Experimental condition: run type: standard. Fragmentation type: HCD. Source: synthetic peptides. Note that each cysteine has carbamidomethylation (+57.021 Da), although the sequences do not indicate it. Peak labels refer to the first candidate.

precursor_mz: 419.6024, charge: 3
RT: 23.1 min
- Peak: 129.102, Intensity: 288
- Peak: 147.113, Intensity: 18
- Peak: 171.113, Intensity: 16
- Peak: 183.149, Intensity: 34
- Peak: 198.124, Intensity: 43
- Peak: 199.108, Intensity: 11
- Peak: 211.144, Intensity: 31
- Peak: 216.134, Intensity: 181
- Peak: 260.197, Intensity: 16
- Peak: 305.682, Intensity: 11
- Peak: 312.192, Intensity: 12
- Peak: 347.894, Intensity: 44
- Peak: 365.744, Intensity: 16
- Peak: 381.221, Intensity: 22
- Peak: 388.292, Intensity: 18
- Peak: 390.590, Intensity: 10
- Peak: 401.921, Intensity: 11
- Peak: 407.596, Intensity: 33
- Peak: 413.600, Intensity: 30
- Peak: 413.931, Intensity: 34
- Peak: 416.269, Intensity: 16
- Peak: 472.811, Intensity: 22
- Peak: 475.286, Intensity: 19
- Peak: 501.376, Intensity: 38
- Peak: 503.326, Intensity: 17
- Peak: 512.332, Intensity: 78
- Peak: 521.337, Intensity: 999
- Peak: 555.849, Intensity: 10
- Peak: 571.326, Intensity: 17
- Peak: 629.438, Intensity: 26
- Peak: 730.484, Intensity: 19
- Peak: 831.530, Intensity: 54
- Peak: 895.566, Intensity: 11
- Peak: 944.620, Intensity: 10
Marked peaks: y1 = 147.113; y2 = 260.197; y3 = 388.292; y4 = 501.376; y5 = 629.438; y6 = 730.484; y6^2 = 365.744; y7 = 831.530; y7^2 = 416.269; y8 = 944.620; y8^2 = 472.811; y9^2 = 521.337; y9^3 = 347.894; y10^3 = 390.590; b2 = 216.134; b10^2 = 555.849; y1-H2O = 129.102; y9-H2O^2 = 512.332; b2-H2O = 198.124; b2-NH3 = 199.108; b6-H2O^2 = 305.682; precursor-H2O^3 = 413.600; precursor-NH3^3 = 413.931; int PL-CO = 183.149; int PL = 211.144; int PLT = 312.192
First choice: SKPLTTQIKIK
ID confidence: 0.99
Modifications: none | Theoretical neutral mass: 1255.7864 Da | Mass error: -0.8 ppm | Intensity explained: 93% | Cleavages seen: 10 of 10 | Precursor neutral mass: 1255.785 Da